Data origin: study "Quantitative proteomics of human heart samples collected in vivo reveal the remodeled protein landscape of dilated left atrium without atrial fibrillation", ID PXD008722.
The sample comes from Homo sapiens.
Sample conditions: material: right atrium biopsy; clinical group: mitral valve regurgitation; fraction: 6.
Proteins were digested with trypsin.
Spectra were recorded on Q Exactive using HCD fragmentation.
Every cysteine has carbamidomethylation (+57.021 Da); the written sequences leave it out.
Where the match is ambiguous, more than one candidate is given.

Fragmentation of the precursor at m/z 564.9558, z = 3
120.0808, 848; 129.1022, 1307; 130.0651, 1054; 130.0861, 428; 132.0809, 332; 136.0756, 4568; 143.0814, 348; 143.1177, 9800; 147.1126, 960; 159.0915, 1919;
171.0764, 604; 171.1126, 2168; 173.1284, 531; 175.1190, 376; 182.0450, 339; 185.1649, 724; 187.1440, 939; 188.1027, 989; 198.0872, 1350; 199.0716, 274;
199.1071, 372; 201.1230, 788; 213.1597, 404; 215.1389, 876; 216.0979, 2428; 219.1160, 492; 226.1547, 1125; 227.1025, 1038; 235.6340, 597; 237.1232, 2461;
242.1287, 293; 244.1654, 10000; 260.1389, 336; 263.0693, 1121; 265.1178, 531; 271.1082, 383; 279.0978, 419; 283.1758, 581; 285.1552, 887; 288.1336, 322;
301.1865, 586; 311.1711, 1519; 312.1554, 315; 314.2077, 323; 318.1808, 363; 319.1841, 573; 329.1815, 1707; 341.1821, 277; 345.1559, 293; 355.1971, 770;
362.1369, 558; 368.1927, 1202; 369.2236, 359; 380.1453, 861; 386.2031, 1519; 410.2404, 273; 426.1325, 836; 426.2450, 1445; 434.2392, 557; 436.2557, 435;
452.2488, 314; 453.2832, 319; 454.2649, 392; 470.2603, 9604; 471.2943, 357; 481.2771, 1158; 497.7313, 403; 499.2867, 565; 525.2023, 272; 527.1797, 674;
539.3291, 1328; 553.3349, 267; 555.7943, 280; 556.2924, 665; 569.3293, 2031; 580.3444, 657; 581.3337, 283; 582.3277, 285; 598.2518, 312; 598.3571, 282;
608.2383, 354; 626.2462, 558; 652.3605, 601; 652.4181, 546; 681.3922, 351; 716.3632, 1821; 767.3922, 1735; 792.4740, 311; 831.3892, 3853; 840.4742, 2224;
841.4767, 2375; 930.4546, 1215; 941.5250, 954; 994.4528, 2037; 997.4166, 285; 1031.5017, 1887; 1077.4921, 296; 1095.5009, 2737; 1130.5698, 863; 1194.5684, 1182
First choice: GINTLVTYDM[+15.9949]VPEPK 99%
Modifications: oxidation on M10
Elemental formula: C75H121N17O25S
Theoretical neutral mass: 1691.8440 Da
Matched intensity: 78%
Bond coverage: 12 of 14
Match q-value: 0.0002
Source protein: Cytochrome c oxidase subunit 5A, mitochondrial (COX5A, P20674)
Protein positions: 73-87
Organism: Homo sapiens
Measured neutral mass: 1691.846 Da
Order not shown by the fragments: G1-I2, P12-E13
Peak labels: 147.1126: y1 | 244.1654: y2 | 470.2603: y4 | 235.6340: y4²⁺ | 569.3293: y5 | 716.3632: y6 | 831.3892: y7 | 994.4528: y8 | 497.7313: y8²⁺ | 1095.5009: y9 | 1194.5684: y10 | 171.1126: b2 | 285.1552: b3 | 386.2031: b4 | 499.2867: b5 | 598.3571: b6 | 129.1022: y1-H2O | 130.0861: y1-NH3 | 226.1547: y2-H2O | 355.1971: y3-H2O | 452.2488: y4-H2O | 767.3922: y7-CH4SO | 930.4546: y8-CH4SO | 1031.5017: y9-CH4SO | 1077.4921: y9-H2O | 1130.5698: y10-CH4SO | 368.1927: b4-H2O | 481.2771: b5-H2O | 580.3444: b6-H2O | 581.3337: b6-NH3 | 681.3922: b7-H2O | 143.1177: a2 | 471.2943: a5 | 173.1284: VT-CO internal | 185.1649: LV-CO internal | 187.1440: TL-CO internal | 188.1027: NT-CO internal | 198.0872: NT-H2O internal | 199.1071: PE-CO internal | 201.1230: VT internal | 213.1597: LV internal | 215.1389: TL internal | 216.0979: NT internal | 227.1025: PE internal | 237.1232: TY-CO internal | 263.0693: DM[+15.9949] internal | 265.1178: TY internal | 279.0978: YD internal | 311.1711: INT-H2O internal | 314.2077: TLV internal | 329.1815: INT internal | 362.1369: DM[+15.9949]V internal | 380.1453: TYD internal | 426.1325: YDM[+15.9949] internal | 525.2023: YDM[+15.9949]V internal | 527.1797: TYDM[+15.9949] internal | 136.0756: imm(Y)